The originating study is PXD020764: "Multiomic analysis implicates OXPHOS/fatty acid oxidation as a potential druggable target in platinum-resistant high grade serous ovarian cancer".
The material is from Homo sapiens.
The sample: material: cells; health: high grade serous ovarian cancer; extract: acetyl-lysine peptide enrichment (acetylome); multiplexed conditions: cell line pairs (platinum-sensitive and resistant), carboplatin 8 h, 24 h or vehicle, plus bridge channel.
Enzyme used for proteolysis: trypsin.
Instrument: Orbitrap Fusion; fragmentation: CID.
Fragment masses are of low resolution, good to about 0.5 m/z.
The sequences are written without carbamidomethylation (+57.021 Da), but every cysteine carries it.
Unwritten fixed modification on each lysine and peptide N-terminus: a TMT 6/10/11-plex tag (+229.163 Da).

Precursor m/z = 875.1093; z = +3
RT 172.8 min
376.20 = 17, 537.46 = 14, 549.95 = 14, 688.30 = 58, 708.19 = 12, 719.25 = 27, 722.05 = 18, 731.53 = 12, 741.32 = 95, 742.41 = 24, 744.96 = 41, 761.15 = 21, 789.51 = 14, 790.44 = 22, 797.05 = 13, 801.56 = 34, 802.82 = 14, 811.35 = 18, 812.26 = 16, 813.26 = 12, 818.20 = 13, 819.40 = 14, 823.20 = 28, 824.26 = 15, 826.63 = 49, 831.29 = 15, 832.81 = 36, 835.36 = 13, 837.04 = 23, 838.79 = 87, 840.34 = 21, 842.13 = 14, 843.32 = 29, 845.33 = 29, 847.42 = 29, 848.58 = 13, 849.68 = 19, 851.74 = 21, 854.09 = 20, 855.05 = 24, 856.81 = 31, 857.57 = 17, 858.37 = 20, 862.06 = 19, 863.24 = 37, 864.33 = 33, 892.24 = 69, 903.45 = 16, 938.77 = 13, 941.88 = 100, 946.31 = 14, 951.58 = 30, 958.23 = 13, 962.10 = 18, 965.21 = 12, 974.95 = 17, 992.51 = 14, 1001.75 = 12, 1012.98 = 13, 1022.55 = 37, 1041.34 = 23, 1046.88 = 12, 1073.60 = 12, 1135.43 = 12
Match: VEQLFQVMNGILAQDSACSQR (confidence 90%)
Theoretical neutral mass: 2622.3097 Da | Precursor error: -1.4 ppm | Intensity explained: 20% | Bonds covered: 5 of 20 | Organism: Homo sapiens | Order not shown by the fragments: V1-V7, M8-G10, Q14-R21
Fragment matches: y8+ at 951.58, y9+ at 1022.55, y10+ at 1135.43, b7+ at 1073.60, b10++ at 688.30, b11++ at 744.96, b12++ at 801.56, b13++ at 837.04, b14-H2O++ at 892.24